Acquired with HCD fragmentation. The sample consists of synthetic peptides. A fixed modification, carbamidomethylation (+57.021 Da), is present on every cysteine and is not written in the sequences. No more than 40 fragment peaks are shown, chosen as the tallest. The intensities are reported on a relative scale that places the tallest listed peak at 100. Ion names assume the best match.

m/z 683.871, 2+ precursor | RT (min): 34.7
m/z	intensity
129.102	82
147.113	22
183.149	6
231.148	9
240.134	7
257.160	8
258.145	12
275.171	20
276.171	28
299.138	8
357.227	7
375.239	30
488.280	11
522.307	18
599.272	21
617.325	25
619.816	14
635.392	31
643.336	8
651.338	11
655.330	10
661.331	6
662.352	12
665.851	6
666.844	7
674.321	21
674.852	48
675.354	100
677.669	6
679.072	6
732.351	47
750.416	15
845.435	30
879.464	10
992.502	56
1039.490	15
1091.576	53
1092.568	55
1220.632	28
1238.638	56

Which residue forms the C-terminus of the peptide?
Lysine [K].

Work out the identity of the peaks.
- 675.354: precursor-NH3++
- 129.102: y1-H2O
- 992.502: y8
- 1238.638: y10
- 1092.568: b9
- 1091.576: y9
- 732.351: y6
- 635.392: b5
- 375.239: b3
- 845.435: y7
- 276.171: b2
- 1220.632: b10
- 617.325: y5
- 147.113: y1
- 275.171: y2
- 522.307: b4
- 750.416: b6
- 619.816: y10++
- 258.145: y2-NH3
- 488.280: y4
- 879.464: b7
- 257.160: y2-H2O
- 357.227: b3-H2O

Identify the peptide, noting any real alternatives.
KFVFIDENVQK, near certain

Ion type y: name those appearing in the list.
y1, y2, y4, y5, y6, y7, y8, y9 and y10.

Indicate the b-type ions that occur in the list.
b2, b3, b4, b5, b6, b7, b9 and b10.

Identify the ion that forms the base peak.
That's precursor-NH3++ at m/z 675.354, in other words the whole peptide after loss of ammonia.

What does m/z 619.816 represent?
m/z 619.816 corresponds to y10++, i.e. the last 10 residues (FVFIDENVQK), charge 2+.